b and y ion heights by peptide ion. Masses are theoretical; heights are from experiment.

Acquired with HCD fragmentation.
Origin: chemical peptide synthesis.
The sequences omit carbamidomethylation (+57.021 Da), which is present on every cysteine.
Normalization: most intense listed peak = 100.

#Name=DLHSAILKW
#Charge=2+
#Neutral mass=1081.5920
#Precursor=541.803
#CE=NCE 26
# mz,rel. int.,ion
205.097,49,y1
229.118,3,b2
333.192,35,y2
366.177,37,b3
427.748,100,y7^2+
439.758,10,b8^2+
446.276,11,y3
453.209,13,b4
484.290,25,y8^2+
524.246,22,b5
559.360,5,y4
630.397,9,y5
637.330,79,b6
717.429,40,y6
750.414,92,b7
854.488,12,y7
878.509,32,b8

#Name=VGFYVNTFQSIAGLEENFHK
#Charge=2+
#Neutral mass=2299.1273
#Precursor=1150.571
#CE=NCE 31
# mz,rel. int.,ion
147.113,6,y1
157.097,4,b2
284.172,34,y2
304.166,81,b3
431.240,16,y3
467.229,70,b4
545.283,30,y4
566.297,18,b5
674.326,27,y5
680.340,10,b6
781.388,9,b7
803.368,36,y6
867.926,4,y15^2+
916.452,17,y7
917.460,11,y16^2+
928.456,9,b8
973.474,78,y8
998.992,3,y17^2+
1044.511,100,y9
1056.515,6,b9
1143.547,4,b10
1157.595,34,y10
1244.627,66,y11
1372.686,25,y12
1519.754,41,y13
1620.802,27,y14
1734.845,35,y15
1833.913,10,y16

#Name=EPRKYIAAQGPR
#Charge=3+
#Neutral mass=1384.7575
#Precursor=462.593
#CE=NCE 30
# mz,rel. int.,ion
175.119,3,y1
229.130,5,y4^2+
264.648,5,y5^2+
272.172,5,y2
300.167,3,y6^2+
329.193,49,y3
337.685,5,b5^2+
356.709,2,y7^2+
394.227,4,b6^2+
457.252,70,y4
465.264,3,b8^2+
528.289,72,y5
529.293,20,b9^2+
599.326,100,y6
628.865,7,y11^2+
674.362,8,b5
712.410,10,y7
787.446,4,b6
858.483,2,b7

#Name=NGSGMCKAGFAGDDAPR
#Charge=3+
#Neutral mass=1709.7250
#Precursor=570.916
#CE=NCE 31
# mz,rel. int.,ion
172.072,39,b2
175.119,11,y1
259.104,12,b3
272.172,19,y2
287.135,2,y5^2+
315.646,2,y6^2+
316.125,3,b4
343.209,61,y3
351.164,7,y7^2+
424.698,3,y8^2+
447.166,2,b5
458.236,48,y4
552.775,15,y11^2+
573.263,22,y5
630.284,100,y6
632.791,32,y12^2+
698.311,8,y13^2+
701.321,56,y7
726.822,34,y14^2+
735.291,1,b7
770.338,19,y15^2+
798.848,12,y16^2+
806.328,2,b8
848.390,10,y8
863.350,7,b9
905.411,34,y9
976.448,29,y10
1010.418,2,b10
1104.543,5,y11
1264.574,2,y12

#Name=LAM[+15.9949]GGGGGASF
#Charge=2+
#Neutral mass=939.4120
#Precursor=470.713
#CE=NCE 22
# mz,rel. int.,ion
166.086,100,y1
185.128,5,b2
253.118,79,y2
324.155,2,y3
332.164,6,b3
389.185,2,b4
446.207,3,b5
495.220,2,y6
503.228,3,b6
552.241,1,y7
560.250,3,b7
609.263,3,y8
617.271,15,b8
688.308,44,b9
756.298,1,y9
775.340,31,b10

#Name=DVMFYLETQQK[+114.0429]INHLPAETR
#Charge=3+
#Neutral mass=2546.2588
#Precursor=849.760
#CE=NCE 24
# mz,rel. int.,ion
215.103,21,b2
276.167,7,y2
346.143,36,b3
469.246,2,y8^2+
493.212,19,b4
525.788,3,y9^2+
573.299,21,y5
646.857,3,y10^2+
656.275,10,b5
686.383,4,y6
710.886,7,y11^2+
769.359,5,b6
774.916,8,y12^2+
823.442,3,y7
825.440,35,y13^2+
889.961,51,y14^2+
898.401,3,b7
937.485,8,y8
946.503,80,y15^2+
1028.035,100,y16^2+
1050.569,2,y9
1101.569,60,y17^2+
1136.557,3,b18^2+
1167.089,29,y18^2+

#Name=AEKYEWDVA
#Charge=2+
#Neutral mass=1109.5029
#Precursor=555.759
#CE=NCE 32
# mz,rel. int.,ion
189.123,23,y2
201.087,14,b2
329.182,8,b3
404.187,3,b6^2+
461.701,11,b7^2+
492.245,17,b4
621.288,24,b5
807.367,12,b6
910.430,7,y7
922.394,100,b7
1021.463,4,b8

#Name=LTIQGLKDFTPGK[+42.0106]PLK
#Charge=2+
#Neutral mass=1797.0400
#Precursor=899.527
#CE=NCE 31
# mz,rel. int.,ion
147.113,25,y1
215.139,19,b2
260.197,13,y2
357.250,100,y3
513.303,7,b5
527.355,4,y4
671.890,4,y12^2+
681.429,67,y6
735.919,16,y13^2+
782.477,11,y7
792.461,28,y14^2+
842.985,12,y15^2+
869.509,12,b8
929.545,21,y8
1044.572,36,y9
1117.625,18,b10
1172.667,32,y10
1285.751,4,y11
1342.773,37,y12
1441.805,22,b13

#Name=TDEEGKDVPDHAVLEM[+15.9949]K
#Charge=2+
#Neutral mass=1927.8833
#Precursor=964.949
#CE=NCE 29
# mz,rel. int.,ion
217.082,17,b2
294.148,39,y2
346.124,17,b3
423.191,19,y3
475.167,8,b4
532.189,8,b5
536.275,38,y4
612.262,5,b11^2+
635.343,20,y5
647.781,16,b12^2+
660.284,15,b6
697.315,19,b13^2+
706.380,17,y6
727.869,27,y13^2+
753.857,16,b14^2+
775.310,63,b7
792.390,8,y14^2+
818.378,20,b15^2+
843.439,33,y7
856.912,39,y15^2+
874.379,79,b8
891.896,9,b16^2+
1055.519,100,y9
1086.459,20,b10
1154.587,21,y10
1223.517,8,b11
1269.614,27,y11
1294.555,21,b12
1393.623,33,b13
1397.709,6,y12
1454.731,8,y13
1506.707,20,b14
1635.750,19,b15

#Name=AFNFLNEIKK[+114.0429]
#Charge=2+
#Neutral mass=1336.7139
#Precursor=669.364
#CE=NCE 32
# mz,rel. int.,ion
219.113,42,b2
261.156,37,y1
333.156,61,b3
389.251,78,y2
480.224,25,b4
502.335,36,y3
593.308,4,b5
631.377,28,y4
745.420,100,y5
836.394,7,b7
858.504,87,y6
1005.573,44,y7
1119.616,35,y8

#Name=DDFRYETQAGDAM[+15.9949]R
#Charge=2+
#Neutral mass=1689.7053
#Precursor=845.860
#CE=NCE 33
# mz,rel. int.,ion
175.119,41,y1
231.061,9,b2
393.191,36,y3
534.231,18,b4
730.833,100,y12^2+
788.346,14,y13^2+
826.337,14,b6
865.383,5,y8
927.384,5,b7
1055.443,5,b8
1157.489,5,y10
1183.501,9,b10
1298.528,45,b11
1369.566,5,b12